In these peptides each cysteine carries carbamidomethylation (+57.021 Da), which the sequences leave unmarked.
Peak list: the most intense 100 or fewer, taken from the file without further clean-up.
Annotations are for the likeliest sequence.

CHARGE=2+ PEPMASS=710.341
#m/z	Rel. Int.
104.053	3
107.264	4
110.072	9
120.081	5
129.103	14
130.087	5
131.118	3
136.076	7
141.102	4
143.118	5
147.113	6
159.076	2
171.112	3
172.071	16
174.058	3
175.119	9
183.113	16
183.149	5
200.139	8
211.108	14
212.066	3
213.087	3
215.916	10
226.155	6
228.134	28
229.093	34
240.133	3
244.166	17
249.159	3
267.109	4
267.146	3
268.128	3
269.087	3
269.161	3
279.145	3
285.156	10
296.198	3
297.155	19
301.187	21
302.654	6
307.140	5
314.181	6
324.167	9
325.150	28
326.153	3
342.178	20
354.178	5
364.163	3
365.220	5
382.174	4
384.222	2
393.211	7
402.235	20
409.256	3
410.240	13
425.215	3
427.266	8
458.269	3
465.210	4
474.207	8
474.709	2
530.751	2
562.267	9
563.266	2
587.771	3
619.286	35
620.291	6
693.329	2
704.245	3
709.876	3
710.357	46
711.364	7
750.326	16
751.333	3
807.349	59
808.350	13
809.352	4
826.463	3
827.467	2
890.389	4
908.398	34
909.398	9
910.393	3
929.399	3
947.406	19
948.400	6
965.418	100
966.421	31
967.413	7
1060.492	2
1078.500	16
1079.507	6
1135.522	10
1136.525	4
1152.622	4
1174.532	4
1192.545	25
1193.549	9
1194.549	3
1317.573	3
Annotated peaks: 147.113 [y1 +K] | 244.166 [y2 +P] | 301.187 [y3 +G] | 402.235 [y4 +T] | 562.267 [y5 +C] | 619.286 [y6 +G] | 750.326 [y7 +M] | 807.349 [y8 +G] | 908.398 [y9 +T] | 965.418 [y10 +G] | 1078.500 [y11 +L] | 1135.522 [y12 +G] | 1192.545 [y13 +G] | 228.134 [b2 +LN] | 285.156 [b3 +G] | 342.178 [b4 +G] | 129.103 [y1-H2O] | 130.087 [y1-NH3] | 226.155 [y2-H2O] | 384.222 [y4-H2O] | 890.389 [y9-H2O] | 947.406 [y10-H2O] | 474.207 [y10-H2O++] | 1060.492 [y11-H2O] | 530.751 [y11-H2O++] | 1174.532 [y13-H2O] | 587.771 [y13-H2O++] | 211.108 [b2-NH3] | 267.146 [b3-H2O] | 268.128 [b3-NH3] | 324.167 [b4-H2O] | 325.150 [b4-NH3] | 200.139 [a2] | 314.181 [a4] | 143.118 [int(GL-CO)] | 159.076 [int(GT)] | 171.112 [int(GL)] | 172.071 [int(NG)] | 229.093 [int(NGG)] | 104.053 [Imm-M] | 326.153 [b4-NH3 M+1] | 474.709 [y10-H2O++ M+1] | 563.266 [y5 M+1] | 620.291 [y6 M+1] | 751.333 [y7 M+1] | 808.350 [y8 M+1] | 809.352 [y8 M+2] | 909.398 [y9 M+1] | 966.421 [y10 M+1] | 1079.507 [y11 M+1] | 1136.525 [y12 M+1] | 1193.549 [y13 M+1] | 1194.549 [y13 M+2]
Plausible peptides:
#1 LNGGLGTGMGCTGPK - confident
Modified residues: only the fixed ones; Molecular formula: C57H98N18O20S2; Monoisotopic mass: 1418.6646 Da; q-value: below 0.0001; Protein: UTP--glucose-1-phosphate uridylyltransferase (EmuJ_000843500, A0A068Y7S5); Location: 99-113; Measured neutral mass: 1418.667 Da; Residues whose order the peaks leave open: L1-N2

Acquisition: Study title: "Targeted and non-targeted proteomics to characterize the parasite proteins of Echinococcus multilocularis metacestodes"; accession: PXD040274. Material from Echinococcus multilocularis was analysed. Digestion was done with trypsin. The experiment used HCD for fragmentation.